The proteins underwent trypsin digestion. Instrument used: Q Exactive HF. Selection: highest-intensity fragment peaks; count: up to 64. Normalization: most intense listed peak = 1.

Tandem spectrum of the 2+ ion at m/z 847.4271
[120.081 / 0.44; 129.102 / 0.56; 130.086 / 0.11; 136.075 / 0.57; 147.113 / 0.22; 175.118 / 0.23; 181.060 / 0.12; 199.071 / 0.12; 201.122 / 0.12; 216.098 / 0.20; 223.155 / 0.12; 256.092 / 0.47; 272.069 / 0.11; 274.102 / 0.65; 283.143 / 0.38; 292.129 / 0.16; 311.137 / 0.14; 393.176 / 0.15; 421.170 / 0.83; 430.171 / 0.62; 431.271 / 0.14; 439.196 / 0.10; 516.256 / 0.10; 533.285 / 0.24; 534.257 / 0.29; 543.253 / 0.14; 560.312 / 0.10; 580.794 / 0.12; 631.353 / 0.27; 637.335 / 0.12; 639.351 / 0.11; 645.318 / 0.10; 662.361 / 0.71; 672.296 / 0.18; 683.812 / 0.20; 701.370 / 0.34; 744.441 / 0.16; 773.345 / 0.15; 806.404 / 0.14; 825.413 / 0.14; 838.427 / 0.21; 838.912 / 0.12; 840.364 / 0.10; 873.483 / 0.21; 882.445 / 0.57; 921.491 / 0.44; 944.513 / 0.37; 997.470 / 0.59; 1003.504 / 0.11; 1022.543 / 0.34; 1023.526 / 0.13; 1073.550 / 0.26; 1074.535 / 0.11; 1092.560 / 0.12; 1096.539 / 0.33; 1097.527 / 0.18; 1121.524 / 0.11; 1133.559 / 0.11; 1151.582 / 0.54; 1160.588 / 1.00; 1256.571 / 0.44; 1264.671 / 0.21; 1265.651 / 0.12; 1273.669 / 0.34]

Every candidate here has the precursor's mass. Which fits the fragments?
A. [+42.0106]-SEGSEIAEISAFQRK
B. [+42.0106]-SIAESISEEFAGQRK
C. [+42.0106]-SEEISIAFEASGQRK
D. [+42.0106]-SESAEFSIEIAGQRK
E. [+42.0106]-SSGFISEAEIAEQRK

The answer is [+42.0106]-SSGFISEAEIAEQRK, option E. Series b and y, matched ions: 2 for A, 2 for B, 2 for C, 3 for D and 15 for E.

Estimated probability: 99%
Assignments:
147.113	y1
431.271	y3
560.312	y4
631.353	y5
744.441	y6
873.483	y7
944.513	y8
1073.550	y9
1160.588	y10
580.794	y10++
1273.669	y11
637.335	y11++
274.102	b3
421.170	b4
534.257	b5
129.102	y1-H2O
130.086	y1-NH3
199.071	b2-H2O
256.092	b3-H2O
393.176	a4
838.427	precursor-H2O++
838.912	precursor-NH3++
292.129	int. SGF
120.081	imm F
Further peaks fit a co-eluting peptide: FYQC[+57.0215]VDGYPYLNR, 2+, precursor 847.89. Ions: y1 175.118, b2 311.137, b3 439.196, y5 662.361, y7 882.445, y8 997.470, y9 1096.539, y10 1256.571